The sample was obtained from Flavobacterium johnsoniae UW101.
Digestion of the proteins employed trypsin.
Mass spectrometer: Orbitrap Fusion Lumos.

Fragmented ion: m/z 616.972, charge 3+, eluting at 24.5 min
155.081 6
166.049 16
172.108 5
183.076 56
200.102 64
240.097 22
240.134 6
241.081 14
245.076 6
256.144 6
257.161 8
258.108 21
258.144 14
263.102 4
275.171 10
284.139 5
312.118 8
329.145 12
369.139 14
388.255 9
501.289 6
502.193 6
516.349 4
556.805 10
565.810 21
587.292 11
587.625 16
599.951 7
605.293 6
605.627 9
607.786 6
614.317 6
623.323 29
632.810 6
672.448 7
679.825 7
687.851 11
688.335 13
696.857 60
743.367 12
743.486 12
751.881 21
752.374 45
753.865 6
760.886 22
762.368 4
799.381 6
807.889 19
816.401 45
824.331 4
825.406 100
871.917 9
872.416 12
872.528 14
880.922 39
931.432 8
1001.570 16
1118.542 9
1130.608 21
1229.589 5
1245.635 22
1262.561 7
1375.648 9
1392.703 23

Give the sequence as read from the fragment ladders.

Precursor m/z 616.972 at 3+ works out to 1847.894 Da neutral mass.

Beginning at water plus a proton (19.018), read the y ions from the C-terminus:
y2 275.171: +256.153 = a gap that may be K + Q (this step gives no order)
y3 388.255: +113.084 = L/I
y4 516.349: +128.094 = K
y5 672.448: +156.099 = R
y6 743.486: +71.038 = A
y7 872.528: +129.042 = E
y8 1001.570: +129.042 = E
y9 1130.608: +129.038 = E
y10 1245.635: +115.027 = D
y11 1392.703: +147.068 = F
Intact peptide (MH+) less the final y ion: 456.20 = a gap, not read here

b series, N-terminal end first, starting from the mass of a proton (1.007):
b2 200.102: +199.095 = a gap that may be A + Q (this step gives no order)
b3 329.145: +129.043 = E

Given the precursor mass, the b ion at 329.145 and the y ion at 1392.703 break bonds that are 128.06 apart: Q

So far the sequence reads <gap 199.095>EQFDEEEARKL<gap 256.153>, with masses in place of the unread parts. Leu and Ile weigh the same, so both are written L.

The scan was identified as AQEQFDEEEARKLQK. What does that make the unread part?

The gap of 199.095 is AQ, calculated 199.096.
The gap of 256.153 is QK, calculated 256.154.
Total: 1847.901 Da calculated, 1847.894 Da from the precursor.

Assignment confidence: 0.99
Ion assignments: [(172.108, "a2"), (183.076, "b2-NH3"), (200.102, "b2"), (240.097, "internal QE-H2O"), (245.076, "internal DE"), (257.161, "y2-H2O"), (258.108, "internal QE"), (258.144, "y2-NH3"), (263.102, "internal FD"), (275.171, "y2"), (312.118, "b3-NH3"), (329.145, "b3"), (388.255, "y3"), (501.289, "y8^2"), (516.349, "y4"), (556.805, "y9-H2O^2"), (565.810, "y9^2"), (614.317, "y10-H2O^2"), (623.323, "y10^2"), (672.448, "y5"), (687.851, "y11-H2O^2"), (696.857, "y11^2"), (743.486, "y6"), (751.881, "y12-H2O^2"), (752.374, "y12-NH3^2"), (760.886, "y12^2"), (816.401, "y13-H2O^2"), (825.406, "y13^2"), (872.528, "y7"), (880.922, "y14-NH3^2"), (1001.570, "y8"), (1130.608, "y9"), (1245.635, "y10"), (1392.703, "y11")]